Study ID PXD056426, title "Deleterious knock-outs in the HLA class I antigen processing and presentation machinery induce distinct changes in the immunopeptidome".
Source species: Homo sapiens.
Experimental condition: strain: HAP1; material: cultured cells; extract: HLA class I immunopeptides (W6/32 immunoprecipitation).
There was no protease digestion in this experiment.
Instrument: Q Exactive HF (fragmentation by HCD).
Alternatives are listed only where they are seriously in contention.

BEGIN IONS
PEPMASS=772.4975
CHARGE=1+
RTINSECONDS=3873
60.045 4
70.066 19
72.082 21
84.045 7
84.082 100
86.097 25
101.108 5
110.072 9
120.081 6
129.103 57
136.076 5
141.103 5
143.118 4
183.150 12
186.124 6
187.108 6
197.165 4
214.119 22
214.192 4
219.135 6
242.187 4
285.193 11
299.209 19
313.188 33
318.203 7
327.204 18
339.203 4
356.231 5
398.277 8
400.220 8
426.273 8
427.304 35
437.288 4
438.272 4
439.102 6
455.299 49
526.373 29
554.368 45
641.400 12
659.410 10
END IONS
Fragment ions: 60.05 is immonium S, 72.08 is immonium V, 84.08 is immonium K-NH3, 86.10 is immonium L/I, 101.11 is a1+, 214.12 is internal-GGV, 214.19 is a2+, 219.14 is y2+, 242.19 is b2+, 299.21 is b3+, 313.19 is internal-GGVV, 318.20 is y3+, 327.20 is internal-LGGV, 339.20 is b4-NH3+, 356.23 is b4+, 427.30 is a5+, 437.29 is b5-H2O+, 438.27 is b5-NH3+, 455.30 is b5+, 526.37 is a6+, 554.37 is b6+, 641.40 is b7+
Likeliest peptide: KLGGVVSI 99%
Formula: C35H65N9O10
Theoretical neutral mass: 771.4854 Da
Error: +6.2 ppm
Matched intensity: 71%
Residues whose order the peaks leave open: K1-L2